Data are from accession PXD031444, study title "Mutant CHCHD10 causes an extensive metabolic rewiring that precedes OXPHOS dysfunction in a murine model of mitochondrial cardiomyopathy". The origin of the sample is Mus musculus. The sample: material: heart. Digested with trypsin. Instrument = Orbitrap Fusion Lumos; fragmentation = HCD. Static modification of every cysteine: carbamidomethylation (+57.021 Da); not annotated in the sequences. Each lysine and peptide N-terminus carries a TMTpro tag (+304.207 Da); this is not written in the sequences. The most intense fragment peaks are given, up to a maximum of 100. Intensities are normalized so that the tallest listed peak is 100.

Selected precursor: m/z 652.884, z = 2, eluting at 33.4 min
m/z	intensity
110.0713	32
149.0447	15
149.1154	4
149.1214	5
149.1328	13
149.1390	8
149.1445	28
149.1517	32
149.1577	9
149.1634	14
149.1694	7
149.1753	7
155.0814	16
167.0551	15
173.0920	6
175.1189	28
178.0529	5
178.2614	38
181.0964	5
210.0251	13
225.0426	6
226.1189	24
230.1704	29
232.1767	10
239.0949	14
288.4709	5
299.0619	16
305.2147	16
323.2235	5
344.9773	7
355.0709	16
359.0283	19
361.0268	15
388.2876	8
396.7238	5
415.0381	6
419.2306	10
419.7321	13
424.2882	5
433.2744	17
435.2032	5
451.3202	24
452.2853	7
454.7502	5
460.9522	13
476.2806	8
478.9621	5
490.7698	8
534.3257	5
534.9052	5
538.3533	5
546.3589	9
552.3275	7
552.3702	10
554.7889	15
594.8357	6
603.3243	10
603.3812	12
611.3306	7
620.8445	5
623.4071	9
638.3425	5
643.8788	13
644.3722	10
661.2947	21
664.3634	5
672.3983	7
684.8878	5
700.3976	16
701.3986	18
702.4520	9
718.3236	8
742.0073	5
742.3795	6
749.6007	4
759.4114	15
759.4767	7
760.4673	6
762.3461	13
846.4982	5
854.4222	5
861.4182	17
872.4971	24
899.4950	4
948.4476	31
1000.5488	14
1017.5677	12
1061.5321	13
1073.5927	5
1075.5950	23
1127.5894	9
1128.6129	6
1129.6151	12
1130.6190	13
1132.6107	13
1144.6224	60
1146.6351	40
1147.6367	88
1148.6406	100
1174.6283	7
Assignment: QLGVGSGNLR - 0.90
Modified residues: only the fixed ones
Calculated mass: 1303.7533 Da
Explained intensity: 15%
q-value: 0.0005
Taxon: Mus musculus
Fragment ions: 175.1189 is y1; 603.3243 is y6; 759.4114 is y8; 872.4971 is y9; 433.2744 is b1; 546.3589 is b2; 603.3812 is b3; 702.4520 is b4; 759.4767 is b5; 846.4982 is b6; 1017.5677 is b8; 742.3795 is y8-NH3; 1000.5488 is b8-NH3; 643.8788 is prec-H2O^2; 644.3722 is prec-NH3^2; 305.2147 is cleaved tag